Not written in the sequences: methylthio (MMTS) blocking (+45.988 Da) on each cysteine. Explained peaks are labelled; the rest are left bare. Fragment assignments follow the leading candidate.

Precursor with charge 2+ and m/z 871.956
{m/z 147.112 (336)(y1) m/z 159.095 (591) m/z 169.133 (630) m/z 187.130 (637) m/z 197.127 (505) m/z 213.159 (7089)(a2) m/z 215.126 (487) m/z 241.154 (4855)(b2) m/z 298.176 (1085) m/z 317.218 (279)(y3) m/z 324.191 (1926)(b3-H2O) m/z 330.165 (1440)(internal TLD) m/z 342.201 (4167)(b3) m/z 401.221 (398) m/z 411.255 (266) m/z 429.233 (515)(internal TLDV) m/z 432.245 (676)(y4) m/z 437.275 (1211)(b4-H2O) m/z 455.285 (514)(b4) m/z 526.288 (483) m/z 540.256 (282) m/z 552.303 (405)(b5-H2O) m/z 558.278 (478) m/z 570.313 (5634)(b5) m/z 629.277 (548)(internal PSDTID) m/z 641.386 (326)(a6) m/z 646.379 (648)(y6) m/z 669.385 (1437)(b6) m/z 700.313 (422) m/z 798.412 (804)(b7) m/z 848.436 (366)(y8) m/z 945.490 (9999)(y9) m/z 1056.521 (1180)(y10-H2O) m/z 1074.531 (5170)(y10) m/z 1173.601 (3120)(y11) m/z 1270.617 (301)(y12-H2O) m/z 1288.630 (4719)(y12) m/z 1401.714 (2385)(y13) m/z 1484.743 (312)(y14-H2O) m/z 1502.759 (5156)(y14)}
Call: [Delta:H(2)C(2)]-TITLDVEPSDTIDAVK (0.70)
Observed mass: 1741.897 Da

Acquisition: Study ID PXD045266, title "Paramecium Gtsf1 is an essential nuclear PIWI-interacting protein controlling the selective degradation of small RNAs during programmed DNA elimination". The sample is from Paramecium triaurelia. Conditions of this sample: strain: 51; material: whole cells; time: about 1.5 h before onset of autogamy; extract: anti-FLAG immunoprecipitation. The protein sample was treated with trypsin for digestion. Mass spectrometer: LTQ Orbitrap Elite.